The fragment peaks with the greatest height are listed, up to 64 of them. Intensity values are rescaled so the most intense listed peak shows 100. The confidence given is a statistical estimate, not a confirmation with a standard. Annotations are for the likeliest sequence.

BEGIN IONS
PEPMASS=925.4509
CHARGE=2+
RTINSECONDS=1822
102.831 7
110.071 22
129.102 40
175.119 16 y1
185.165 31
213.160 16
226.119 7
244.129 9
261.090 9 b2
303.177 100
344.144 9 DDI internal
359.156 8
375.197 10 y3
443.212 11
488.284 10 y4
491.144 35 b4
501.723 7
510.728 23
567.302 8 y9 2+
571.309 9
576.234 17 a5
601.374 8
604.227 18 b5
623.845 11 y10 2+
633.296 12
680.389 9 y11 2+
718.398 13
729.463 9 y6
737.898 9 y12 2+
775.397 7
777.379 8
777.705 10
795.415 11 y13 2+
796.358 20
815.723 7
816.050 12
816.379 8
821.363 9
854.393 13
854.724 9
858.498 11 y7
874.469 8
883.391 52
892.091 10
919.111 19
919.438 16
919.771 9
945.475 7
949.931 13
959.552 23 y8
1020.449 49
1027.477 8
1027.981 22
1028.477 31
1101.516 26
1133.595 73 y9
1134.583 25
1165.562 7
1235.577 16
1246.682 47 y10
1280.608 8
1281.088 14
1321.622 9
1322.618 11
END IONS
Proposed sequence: MEDDIIC(+71.04)TEKIIAER
Probability: 0.90
Modifications: propionamide on C7
Explained intensity: 30%
Bonds covered: 11 of 14
Taxon: Akkermansia muciniphila
Residues the ladder does not order: M1-E2, K10-I11, A13-E14

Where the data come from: Sample source (organism): Akkermansia muciniphila ATCC BAA-835. Sample details: strain: MucT (ATCC BAA-835); material: cells; medium: basal medium; treatment: vehicle control; time: 21 h. Protease: trypsin. Spectra were acquired by HCD fragmentation; the instrument was Orbitrap Exploris 480.